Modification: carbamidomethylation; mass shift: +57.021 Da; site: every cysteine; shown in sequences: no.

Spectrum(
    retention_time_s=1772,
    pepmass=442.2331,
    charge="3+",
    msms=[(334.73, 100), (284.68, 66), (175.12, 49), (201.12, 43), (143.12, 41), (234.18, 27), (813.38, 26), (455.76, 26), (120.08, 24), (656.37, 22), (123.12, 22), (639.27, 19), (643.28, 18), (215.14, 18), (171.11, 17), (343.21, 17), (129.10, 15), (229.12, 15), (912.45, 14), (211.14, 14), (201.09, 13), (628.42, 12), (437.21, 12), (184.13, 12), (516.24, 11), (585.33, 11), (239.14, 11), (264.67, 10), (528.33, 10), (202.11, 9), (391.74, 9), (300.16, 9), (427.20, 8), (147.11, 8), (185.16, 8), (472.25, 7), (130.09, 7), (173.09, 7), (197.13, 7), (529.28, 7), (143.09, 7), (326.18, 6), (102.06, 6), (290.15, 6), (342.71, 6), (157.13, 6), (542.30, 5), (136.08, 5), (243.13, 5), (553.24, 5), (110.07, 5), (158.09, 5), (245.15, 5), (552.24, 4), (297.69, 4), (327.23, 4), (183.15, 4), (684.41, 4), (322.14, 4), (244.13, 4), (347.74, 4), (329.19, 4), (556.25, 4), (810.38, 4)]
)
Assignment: VAEIVGLSEHDR
Confidence: 99%
Formula: C56H93N17O20
Monoisotopic mass: 1323.6783 Da
Share of listed intensity explained: 24%
Bond coverage: 9 of 11
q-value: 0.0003
Protein: UDP-glucose 4-epimerase (PTTT1_LOCUS38703, A0A8J9SAY7)
Taxon: Phaeodactylum tricornutum
Order not shown by the fragments: V1-A2, G6-L7
Peak annotations:
102.06 → immonium E
110.07 → immonium H
143.12 → a2
158.09 → y1-NH3
171.11 → b2
175.12 → y1
290.15 → y2
300.16 → b3
322.14 → y5^2
427.20 → y3
556.25 → y4
643.28 → y5
813.38 → y7
912.45 → y8

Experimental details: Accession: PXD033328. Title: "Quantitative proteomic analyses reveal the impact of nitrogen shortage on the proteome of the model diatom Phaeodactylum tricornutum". Organism: Phaeodactylum tricornutum. The digest was prepared with trypsin. Fragmentation by HCD; spectra measured on Q Exactive HF.